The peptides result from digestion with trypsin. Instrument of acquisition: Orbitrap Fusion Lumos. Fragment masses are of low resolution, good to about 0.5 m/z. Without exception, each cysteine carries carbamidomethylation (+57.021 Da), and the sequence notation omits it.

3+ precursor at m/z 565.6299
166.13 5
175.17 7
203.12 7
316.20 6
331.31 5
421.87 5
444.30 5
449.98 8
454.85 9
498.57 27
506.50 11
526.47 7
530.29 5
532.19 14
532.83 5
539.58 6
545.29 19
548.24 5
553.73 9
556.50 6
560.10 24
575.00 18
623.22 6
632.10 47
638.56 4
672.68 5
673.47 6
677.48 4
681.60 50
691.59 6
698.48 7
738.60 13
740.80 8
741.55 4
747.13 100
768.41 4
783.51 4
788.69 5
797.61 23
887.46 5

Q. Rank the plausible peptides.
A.
#1 TTMVNHLLANPGDRR (prob. 99%)

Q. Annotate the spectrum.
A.
| m/z | ion |
|---|---|
| 166.13 | y2 2+ |
| 203.12 | b2 |
| 316.20 | b3-H2O |
| 331.31 | y2 |
| 449.98 | y8 2+ |
| 454.85 | y12 3+ |
| 498.57 | y13 3+ |
| 506.50 | y9 2+ |
| 530.29 | b5-NH3 |
| 532.19 | y14 3+ |
| 548.24 | b10 2+ |
| 560.10 | prec-H2O 3+ |
| 575.00 | y10 2+ |
| 632.10 | y11 2+ |
| 681.60 | y12 2+ |
| 747.13 | y13 2+ |
| 797.61 | y14 2+ or b7 |